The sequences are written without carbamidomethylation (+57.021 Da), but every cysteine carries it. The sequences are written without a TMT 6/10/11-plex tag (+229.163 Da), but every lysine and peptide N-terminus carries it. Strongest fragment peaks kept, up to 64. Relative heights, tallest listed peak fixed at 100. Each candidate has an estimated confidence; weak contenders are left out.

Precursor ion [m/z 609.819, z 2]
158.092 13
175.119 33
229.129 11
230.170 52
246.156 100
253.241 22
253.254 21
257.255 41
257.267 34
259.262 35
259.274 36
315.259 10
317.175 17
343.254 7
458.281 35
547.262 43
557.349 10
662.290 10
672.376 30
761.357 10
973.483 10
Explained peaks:
158.092: y1-NH3+
175.119: y1+
229.129: y2-NH3+
230.170: cleaved tag
246.156: y2+
315.259: a1+
343.254: b1+
458.281: b2+
547.262: y4+
557.349: b3+
662.290: y5+
672.376: b4+
761.357: y6+
973.483: b6+
Matches:
  IDVN[Deamidated]WDAR (confident, 99%)
Chemical formula: C51[13C]4H84N13[15N]O17
Monoisotopic mass: 1217.6243 Da
Explained intensity: 65%
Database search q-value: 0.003
Order not shown by the fragments: W5-D6

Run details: Species sampled: Mytilus galloprovincialis. The sample: material: oocytes; multiplexed conditions: seawater control, DMSO 1.5 M, ethylene glycol 1.5 M, each cryoprotectant with flash freezing or monitored slow freezing; fraction: 3. The enzyme used for digestion was trypsin. The data come from LTQ Orbitrap Elite.